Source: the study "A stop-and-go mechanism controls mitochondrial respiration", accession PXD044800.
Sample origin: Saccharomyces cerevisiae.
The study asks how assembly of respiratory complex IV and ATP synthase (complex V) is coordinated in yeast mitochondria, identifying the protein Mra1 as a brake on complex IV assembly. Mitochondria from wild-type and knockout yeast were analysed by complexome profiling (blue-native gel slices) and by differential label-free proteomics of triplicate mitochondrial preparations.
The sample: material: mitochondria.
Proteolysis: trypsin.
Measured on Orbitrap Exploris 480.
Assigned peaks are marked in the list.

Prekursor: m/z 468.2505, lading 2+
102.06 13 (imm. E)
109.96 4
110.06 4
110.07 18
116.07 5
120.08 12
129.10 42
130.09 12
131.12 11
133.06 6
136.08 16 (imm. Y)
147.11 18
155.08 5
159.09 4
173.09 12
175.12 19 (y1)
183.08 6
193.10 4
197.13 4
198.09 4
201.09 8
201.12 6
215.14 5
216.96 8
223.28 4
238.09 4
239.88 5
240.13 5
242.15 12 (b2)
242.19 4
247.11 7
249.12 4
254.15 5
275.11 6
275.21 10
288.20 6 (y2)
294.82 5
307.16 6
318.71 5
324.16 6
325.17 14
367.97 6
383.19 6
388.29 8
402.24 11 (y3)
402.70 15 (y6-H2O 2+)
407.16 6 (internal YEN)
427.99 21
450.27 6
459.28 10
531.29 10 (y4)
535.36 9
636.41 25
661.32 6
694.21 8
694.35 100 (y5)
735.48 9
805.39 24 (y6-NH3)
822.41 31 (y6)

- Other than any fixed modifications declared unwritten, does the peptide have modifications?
  None to report.

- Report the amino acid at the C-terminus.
  Arginine, symbol R.

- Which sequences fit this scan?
  IQYENIR (99%)

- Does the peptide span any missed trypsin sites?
  Zero.

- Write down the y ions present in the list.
  y1, y2, y3, y4, y5 and y6.

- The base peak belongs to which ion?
  The identity of the m/z 694.35 peak is y5: the last 5 residues (YENIR), charge 1+.